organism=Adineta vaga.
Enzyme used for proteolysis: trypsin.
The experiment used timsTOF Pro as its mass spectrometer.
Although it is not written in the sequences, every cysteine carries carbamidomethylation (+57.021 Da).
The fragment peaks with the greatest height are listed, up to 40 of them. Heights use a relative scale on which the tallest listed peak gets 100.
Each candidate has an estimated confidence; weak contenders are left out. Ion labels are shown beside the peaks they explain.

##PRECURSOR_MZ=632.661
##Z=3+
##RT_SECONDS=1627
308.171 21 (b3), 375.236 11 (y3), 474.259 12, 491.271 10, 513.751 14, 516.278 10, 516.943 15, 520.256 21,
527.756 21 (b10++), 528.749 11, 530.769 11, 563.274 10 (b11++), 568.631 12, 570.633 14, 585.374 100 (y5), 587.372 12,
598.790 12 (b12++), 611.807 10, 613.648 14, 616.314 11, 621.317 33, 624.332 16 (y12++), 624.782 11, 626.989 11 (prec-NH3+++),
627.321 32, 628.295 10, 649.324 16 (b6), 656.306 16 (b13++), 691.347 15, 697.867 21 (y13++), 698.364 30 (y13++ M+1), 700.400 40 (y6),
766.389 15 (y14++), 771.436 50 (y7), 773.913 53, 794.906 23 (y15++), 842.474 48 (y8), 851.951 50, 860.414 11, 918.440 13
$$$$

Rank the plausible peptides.
GHLGHFGPNHAADPIVTR (prob. 0.99)